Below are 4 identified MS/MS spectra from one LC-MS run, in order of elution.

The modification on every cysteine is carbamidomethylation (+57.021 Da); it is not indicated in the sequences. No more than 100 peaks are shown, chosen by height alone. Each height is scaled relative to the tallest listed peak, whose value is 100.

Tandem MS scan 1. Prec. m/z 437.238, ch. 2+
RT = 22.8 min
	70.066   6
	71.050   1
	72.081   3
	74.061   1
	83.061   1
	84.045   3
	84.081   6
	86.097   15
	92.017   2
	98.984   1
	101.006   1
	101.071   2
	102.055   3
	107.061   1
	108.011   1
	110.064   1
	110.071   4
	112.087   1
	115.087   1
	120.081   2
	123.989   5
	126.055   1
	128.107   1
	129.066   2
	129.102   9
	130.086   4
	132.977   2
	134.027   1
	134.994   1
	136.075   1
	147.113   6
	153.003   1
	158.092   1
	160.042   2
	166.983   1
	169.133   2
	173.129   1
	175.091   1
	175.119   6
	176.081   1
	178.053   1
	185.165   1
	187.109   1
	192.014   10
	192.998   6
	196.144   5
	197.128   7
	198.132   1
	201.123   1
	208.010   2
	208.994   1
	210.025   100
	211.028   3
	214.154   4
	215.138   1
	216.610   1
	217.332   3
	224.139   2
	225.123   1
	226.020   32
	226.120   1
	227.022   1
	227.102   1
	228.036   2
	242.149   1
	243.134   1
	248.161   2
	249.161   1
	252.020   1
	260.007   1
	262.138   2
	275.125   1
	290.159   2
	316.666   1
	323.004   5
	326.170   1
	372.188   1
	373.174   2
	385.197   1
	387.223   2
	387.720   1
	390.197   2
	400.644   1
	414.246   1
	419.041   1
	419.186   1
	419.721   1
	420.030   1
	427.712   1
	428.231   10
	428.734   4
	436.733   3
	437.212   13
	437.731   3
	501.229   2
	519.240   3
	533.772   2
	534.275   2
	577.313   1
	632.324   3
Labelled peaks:
84.045 imm(E-H2O)
84.081 imm(K-NH3)
86.097 imm(L/I)
101.071 a(1)
102.055 imm(E)
129.102 y(1)-H2O
130.086 y(1)-NH3
147.113 y(1)
214.154 a(2)
224.139 b(2)-H2O
225.123 b(2)-NH3
242.149 b(2)
262.138 y(2)
316.666 y(5)(2+)
372.188 y(3)-H2O
373.174 y(3)-NH3
390.197 y(3)
428.231 prec-H2O(2+)
428.734 prec-H2O(2+) isotope
501.229 y(4)-H2O
519.240 y(4)
632.324 y(5)
Peptide: QIIEQDK - 0.98
Bond coverage: 5 of 6
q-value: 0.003
Neutral mass: 872.461 Da
Residues the ladder does not order: Q1-I2

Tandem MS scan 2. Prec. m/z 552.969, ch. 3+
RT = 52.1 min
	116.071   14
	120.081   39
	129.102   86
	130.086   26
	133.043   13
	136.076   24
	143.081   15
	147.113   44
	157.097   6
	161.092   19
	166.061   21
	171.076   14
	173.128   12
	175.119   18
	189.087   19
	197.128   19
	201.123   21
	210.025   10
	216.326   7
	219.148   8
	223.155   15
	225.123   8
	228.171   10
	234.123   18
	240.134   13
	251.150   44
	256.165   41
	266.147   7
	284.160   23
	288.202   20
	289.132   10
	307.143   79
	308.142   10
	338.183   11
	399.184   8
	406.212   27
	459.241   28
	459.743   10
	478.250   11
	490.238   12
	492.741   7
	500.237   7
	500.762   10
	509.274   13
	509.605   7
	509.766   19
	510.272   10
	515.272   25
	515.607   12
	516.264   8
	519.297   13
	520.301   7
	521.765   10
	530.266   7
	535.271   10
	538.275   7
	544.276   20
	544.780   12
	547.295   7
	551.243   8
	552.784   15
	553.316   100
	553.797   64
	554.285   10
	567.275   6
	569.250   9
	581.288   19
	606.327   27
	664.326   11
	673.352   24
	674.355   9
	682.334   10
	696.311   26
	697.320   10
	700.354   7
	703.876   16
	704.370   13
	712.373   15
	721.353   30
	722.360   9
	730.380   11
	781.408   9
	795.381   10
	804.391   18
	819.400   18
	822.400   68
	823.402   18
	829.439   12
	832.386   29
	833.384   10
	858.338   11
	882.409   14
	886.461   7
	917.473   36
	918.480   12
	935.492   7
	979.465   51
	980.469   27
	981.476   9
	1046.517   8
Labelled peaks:
120.081 imm(F)
133.043 imm(C(cam))
175.119 y(1)
223.155 a(2)
251.150 b(2)
338.183 b(3)
490.238 y(8)(2+)
515.272 y(13)(3+)
515.607 y(13)(3+) isotope
547.295 prec-NH3(3+)
581.288 y(4)
696.311 y(5)
697.320 y(5) isotope
703.876 y(12)(2+)
795.381 y(6)
882.409 y(7)
979.465 y(8)
980.469 y(8) isotope
981.476 y(8) 2nd isotope
Peptide: LHSLVKPSVDFVCR - 0.99
Bond coverage: 9 of 13
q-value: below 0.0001
Neutral mass: 1655.885 Da
Residues the ladder does not order: L4-K6, F11-C13

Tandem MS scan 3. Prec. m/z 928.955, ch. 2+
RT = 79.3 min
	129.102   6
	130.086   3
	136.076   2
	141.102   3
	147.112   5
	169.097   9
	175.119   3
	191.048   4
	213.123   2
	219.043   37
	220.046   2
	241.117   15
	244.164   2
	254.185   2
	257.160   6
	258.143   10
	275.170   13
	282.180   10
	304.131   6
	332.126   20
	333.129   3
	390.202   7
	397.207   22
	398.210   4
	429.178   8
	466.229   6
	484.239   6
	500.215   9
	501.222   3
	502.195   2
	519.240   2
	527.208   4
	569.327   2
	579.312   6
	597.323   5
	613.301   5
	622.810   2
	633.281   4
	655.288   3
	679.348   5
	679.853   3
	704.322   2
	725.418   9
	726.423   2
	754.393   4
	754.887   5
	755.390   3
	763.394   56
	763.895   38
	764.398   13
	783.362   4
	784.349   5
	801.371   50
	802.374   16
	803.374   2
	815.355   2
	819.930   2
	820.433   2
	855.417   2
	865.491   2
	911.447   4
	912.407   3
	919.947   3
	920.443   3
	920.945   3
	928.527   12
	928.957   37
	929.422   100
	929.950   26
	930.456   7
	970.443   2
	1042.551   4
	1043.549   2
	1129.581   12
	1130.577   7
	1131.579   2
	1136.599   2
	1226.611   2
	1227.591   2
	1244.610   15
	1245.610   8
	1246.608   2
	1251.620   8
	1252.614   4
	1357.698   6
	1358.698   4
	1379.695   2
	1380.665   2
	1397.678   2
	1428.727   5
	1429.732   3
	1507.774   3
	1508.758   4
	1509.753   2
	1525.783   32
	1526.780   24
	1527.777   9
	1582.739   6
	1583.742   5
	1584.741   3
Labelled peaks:
129.102 y(1)-H2O
130.086 y(1)-NH3
136.076 imm(Y)
147.112 y(1)
244.164 y(2)
282.180 internal PAL
304.131 a(3)
332.126 b(3)
333.129 b(3) isotope
390.202 y(3)-NH3
429.178 b(4)
500.215 b(5)
501.222 b(5) isotope
519.240 b(10)-H2O(2+)
613.301 b(6)
622.810 y(10)(2+)
679.348 y(11)(2+)
679.853 y(11)(2+) isotope
754.393 y(13)-H2O(2+)
754.887 y(13)-NH3(2+)
755.390 y(13)-NH3(2+) isotope
763.394 y(13)(2+)
763.895 y(13)(2+) isotope
764.398 y(13)(2+) 2nd isotope
919.947 prec-H2O(2+)
920.443 prec-H2O(2+) isotope
920.945 prec-H2O(2+) 2nd isotope
928.957 prec(2+)
1226.611 y(10)-H2O
1227.591 y(10)-NH3
1244.610 y(10)
1245.610 y(10) isotope
1246.608 y(10) 2nd isotope
1357.698 y(11)
1358.698 y(11) isotope
1428.727 y(12)
1429.732 y(12) isotope
1507.774 y(13)-H2O
1508.758 y(13)-NH3
1509.753 y(13)-NH3 isotope
1525.783 y(13)
1526.780 y(13) isotope
1527.777 y(13) 2nd isotope
Peptide: [Gln->pyro-Glu]-QGYPALHAFSTFFYPK - 0.90
Bond coverage: 6 of 15
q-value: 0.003
Neutral mass: 1855.895 Da
Residues the ladder does not order: Q1-Y3, H7-Y14

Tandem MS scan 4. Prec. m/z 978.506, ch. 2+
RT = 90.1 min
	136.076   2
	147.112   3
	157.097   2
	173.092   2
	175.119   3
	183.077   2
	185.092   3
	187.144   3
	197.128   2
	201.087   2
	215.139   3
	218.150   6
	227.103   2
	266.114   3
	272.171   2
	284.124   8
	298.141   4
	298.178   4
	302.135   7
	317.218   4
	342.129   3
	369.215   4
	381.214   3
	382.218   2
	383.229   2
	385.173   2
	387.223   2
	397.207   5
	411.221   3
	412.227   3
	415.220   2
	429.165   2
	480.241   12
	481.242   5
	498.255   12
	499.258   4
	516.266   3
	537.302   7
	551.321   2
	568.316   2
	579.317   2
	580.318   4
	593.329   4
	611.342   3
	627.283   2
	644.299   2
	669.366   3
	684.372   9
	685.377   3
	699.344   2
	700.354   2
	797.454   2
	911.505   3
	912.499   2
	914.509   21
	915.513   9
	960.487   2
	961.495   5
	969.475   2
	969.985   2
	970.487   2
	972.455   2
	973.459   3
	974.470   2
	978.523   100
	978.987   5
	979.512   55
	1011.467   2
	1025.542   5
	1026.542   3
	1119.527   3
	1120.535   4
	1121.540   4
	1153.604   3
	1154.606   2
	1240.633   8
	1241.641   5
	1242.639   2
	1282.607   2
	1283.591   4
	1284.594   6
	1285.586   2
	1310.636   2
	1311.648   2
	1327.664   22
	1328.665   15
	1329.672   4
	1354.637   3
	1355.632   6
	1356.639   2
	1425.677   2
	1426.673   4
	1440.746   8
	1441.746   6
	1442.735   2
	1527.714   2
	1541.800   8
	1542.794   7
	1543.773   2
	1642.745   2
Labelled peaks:
136.076 imm(Y)
147.112 y(1)
173.092 a(2)
183.077 b(2)-H2O
187.144 internal TL-CO
197.128 internal TL-H2O
201.087 b(2)
215.139 internal TL
218.150 y(2)
284.124 b(3)-H2O
302.135 b(3)
317.218 y(3)
387.223 a(4)
397.207 b(4)-H2O
415.220 b(4)
481.242 internal IFGY
498.255 b(5)-H2O
499.258 b(5)-H2O isotope
516.266 b(5)
537.302 y(5)
611.342 b(6)-H2O
684.372 y(6)
685.377 y(6) isotope
797.454 y(7)
911.505 y(8)
1025.542 y(9)
1026.542 y(9) isotope
1153.604 y(10)
1154.606 y(10) isotope
1240.633 y(11)
1241.641 y(11) isotope
1242.639 y(11) 2nd isotope
1310.636 y(12)-NH3
1311.648 y(12)-NH3 isotope
1327.664 y(12)
1328.665 y(12) isotope
1329.672 y(12) 2nd isotope
1440.746 y(13)
1441.746 y(13) isotope
1541.800 y(14)
1542.794 y(14) isotope
Peptide: EATLTISSQNNIFGYVAK - 0.99
Bond coverage: 15 of 17
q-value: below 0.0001
Neutral mass: 1954.997 Da
Residues the ladder does not order: E1-A2, G14-Y15
Probable co-eluting peptide: SPEDTAAYFCIYTYPR (2+, m/z 977.44): y(1) 175.119, b(2) 185.092, y(2) 272.171, b(4) 429.165, y(5) 699.344, y(7) 972.455, y(8) 1119.527

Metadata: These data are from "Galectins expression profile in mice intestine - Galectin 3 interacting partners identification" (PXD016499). The sample was prepared from Mus musculus. The sample: strain: C57BL/6; material: jejunum enterocytes. Proteolytic enzyme: trypsin. The fragmentation method was HCD.